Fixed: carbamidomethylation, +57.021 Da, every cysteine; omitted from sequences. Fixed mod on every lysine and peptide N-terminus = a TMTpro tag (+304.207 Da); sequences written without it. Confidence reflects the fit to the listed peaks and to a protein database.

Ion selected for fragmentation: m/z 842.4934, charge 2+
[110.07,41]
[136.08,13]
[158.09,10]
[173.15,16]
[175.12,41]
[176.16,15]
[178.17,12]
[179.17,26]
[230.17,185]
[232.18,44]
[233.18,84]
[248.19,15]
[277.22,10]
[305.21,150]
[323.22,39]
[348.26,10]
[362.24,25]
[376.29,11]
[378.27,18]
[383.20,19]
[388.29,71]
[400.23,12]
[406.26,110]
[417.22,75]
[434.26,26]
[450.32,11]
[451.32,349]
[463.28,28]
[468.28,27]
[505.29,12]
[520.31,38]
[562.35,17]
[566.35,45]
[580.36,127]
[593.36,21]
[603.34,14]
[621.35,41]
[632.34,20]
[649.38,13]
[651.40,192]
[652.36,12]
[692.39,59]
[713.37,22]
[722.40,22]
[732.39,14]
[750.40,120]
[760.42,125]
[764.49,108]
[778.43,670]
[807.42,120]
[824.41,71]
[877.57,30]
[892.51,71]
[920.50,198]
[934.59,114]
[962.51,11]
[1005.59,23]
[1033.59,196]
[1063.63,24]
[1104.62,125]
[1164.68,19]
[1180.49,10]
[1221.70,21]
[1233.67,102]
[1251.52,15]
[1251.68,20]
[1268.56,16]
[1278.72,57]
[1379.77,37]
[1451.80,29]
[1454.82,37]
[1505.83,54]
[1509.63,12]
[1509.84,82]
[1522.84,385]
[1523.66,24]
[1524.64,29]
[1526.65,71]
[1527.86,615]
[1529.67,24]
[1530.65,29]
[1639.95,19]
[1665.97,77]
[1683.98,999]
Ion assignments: y1 at 451.32; y2 at 580.36; y3 at 651.40; y4 at 764.49; y5 at 877.57; y6 at 934.59; y7 at 1063.63; y8 at 1164.68; y9 at 1221.70; y10 at 1278.72; b1 at 406.26; b2 at 463.28; b3 at 520.31; b4 at 621.35; b5 at 750.40; b6 at 807.42; b7 at 920.50; b8 at 1033.59; b9 at 1104.62; b10 at 1233.67; y2-H2O at 562.35; b4-H2O at 603.34; b5-H2O at 732.39; a1 at 378.27; a4 at 593.36; a5 at 722.40; a7 at 892.51; a8 at 1005.59; parent at 1683.98; cleaved tag at 305.21
Match: TGGTEGLLAEK
How sure: almost certain
Formula: C61[13C]14H128N14[15N]4O24
Error: +1.3 ppm
Share of listed intensity explained: 50%
Bond coverage: 10 of 10
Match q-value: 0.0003
Taxon: Python bivittatus
Order not fixed by the main ion series: none

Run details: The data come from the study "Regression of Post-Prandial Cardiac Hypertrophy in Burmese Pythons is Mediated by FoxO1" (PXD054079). Species of origin: Python bivittatus. Conditions of this sample: material: heart ventricle tissue; mixed: pooled feeding timepoints (TMT multiplex). The digestion used trypsin. Recorded on Q Exactive HF-X. These are deconvoluted peaks, so an ion of higher charge, the precursor included, can appear at its 1+ m/z.